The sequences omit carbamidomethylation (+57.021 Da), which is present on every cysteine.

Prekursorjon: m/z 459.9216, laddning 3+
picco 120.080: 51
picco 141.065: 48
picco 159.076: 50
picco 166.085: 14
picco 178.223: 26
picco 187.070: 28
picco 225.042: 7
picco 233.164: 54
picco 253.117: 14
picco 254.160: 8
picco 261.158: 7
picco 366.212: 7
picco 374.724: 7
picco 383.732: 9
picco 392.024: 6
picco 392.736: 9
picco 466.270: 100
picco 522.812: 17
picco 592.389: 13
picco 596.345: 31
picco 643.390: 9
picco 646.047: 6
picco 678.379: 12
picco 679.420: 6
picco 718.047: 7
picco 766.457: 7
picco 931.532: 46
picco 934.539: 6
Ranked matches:
1) GEFIPRPIKSSF (99%)
Mass error: -1.6 ppm
Share of listed intensity explained: 75%
Backbone bonds with an ion: 6 of 11
From protein: DNA-directed RNA polymerase subunit beta' (rpoC, A0QS66)
Location: 828-839
Species: Mycolicibacterium smegmatis
Neutral mass: 1376.743 Da
Termini: one end was not made by the enzyme
What each peak is: y8 2+ (466.270); int(FI-CO) (233.164); Imm-F (120.080); a2 (159.076); y8 (931.532); y10 2+ (596.345); b2 (187.070); y9 2+ (522.812); y1 (166.085); y2 (253.117); int(PRPIK) (592.389); y6 (678.379); int(PR) (254.160); int(FI) (261.158); int(PRPIKS) (679.420)

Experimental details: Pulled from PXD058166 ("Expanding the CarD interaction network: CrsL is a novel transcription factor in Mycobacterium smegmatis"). The sample was taken from Mycolicibacterium smegmatis. Recorded for this sample: material: cells; genotype: CarD-FLAG; treatment: anhydrotetracycline induction; dose: 1 ng/mL anhydrotetracycline; time: stationary phase (24 h); medium: Middlebrook 7H9 with 0.2% glycerol and 0.05% Tween 80; extract: anti-FLAG immunoprecipitation eluate. Digestion was done with trypsin. The mass spectrometer used was Orbitrap Fusion Lumos, with HCD as the fragmentation method.